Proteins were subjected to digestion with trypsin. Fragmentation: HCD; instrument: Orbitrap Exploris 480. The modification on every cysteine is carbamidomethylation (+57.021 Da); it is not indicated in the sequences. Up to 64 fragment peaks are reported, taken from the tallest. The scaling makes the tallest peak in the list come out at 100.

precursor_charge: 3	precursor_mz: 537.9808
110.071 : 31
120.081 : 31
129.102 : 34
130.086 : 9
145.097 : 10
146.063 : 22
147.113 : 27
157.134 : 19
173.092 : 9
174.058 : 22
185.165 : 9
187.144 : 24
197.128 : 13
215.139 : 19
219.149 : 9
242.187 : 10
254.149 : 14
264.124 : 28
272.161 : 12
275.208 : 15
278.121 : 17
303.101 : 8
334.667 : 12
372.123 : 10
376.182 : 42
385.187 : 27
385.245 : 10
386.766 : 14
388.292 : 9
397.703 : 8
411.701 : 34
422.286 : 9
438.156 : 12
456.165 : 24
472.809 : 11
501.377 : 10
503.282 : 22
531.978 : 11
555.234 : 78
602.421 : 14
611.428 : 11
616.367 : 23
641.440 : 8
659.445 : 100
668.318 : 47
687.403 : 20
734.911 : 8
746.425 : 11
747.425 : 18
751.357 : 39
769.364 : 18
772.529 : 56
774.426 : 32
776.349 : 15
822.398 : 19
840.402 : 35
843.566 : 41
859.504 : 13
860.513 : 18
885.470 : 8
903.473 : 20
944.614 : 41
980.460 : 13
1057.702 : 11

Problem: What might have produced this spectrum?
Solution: HGCTVLTALGTILKK (prob. 99%)

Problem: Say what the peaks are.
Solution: y6 (659.445); b5 (555.234); y7 (772.529); b6 (668.318); b7-H2O^2 (376.182); y9 (944.614); y8 (843.566); b7-H2O (751.357); b8 (840.402); y1-H2O (129.102); b8-H2O^2 (411.701); imm H (110.071); y1 (147.113); b7^2 (385.187); int. LT-CO (187.144); b4 (456.165); int. LT (215.139); b8-H2O (822.398); b7 (769.364); b5^2 (278.121); y2 (275.208); y7^2 (386.766); y5 (602.421); int. LGT-H2O (254.149); int. LT-H2O (197.128); b6^2 (334.667); int. LGT (272.161); b4-H2O (438.156); y10 (1057.702); y9^2 (472.809); p-H2O^3 (531.978); y4 (501.377); int. LK (242.187); int. VLTA (385.245); int. TA-CO (145.097); int. TA (173.092); y1-NH3 (130.086); y8^2 (422.286); y3 (388.292); y6-H2O (641.440)